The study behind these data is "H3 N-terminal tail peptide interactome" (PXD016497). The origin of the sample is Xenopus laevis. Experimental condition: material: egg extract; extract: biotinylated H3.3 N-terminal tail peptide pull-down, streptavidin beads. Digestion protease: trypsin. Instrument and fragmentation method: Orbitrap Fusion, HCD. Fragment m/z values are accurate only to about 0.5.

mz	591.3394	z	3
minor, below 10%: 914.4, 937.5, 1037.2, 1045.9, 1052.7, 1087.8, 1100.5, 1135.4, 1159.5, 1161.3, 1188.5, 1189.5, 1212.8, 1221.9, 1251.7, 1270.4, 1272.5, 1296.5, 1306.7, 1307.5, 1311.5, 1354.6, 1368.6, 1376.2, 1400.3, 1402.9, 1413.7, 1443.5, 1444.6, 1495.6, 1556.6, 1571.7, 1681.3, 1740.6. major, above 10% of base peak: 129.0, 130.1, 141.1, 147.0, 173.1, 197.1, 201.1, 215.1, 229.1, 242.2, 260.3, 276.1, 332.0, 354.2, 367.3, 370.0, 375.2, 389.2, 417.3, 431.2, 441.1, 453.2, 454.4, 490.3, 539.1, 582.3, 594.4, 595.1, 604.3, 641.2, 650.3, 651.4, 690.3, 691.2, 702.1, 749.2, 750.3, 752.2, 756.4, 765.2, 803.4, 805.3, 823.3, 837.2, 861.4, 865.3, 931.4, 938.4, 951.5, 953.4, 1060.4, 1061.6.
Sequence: EIEVLKEQIVTTEIK
Probability: 99%
Lower-ranked matches: none
Mass error: -0.9 ppm | Bond coverage: 10 of 14 | Precursor neutral mass: 1770.996 Da | Order taken from the database: E1-I2, E3-L5, V10-T11
Peaks accounted for: 129.0 y1-H2O | 215.1 a2 | 147.0 y1 | 690.3 y6 | 354.2 b3-H2O | 1060.4 y9 | 595.1 y10++ | 765.2 y13++ | 260.3 y2 | 242.2 y2-H2O | 823.3 b7-H2O | 490.3 y4 | 582.3 b10-H2O++ | 389.2 y3 | 803.4 y7 | 453.2 b4-H2O | 931.4 y8 | 1061.6 y9 iso1 | 951.5 b8-H2O | 914.4 y8-NH3 | 1188.5 y10 | 1189.5 y10 iso1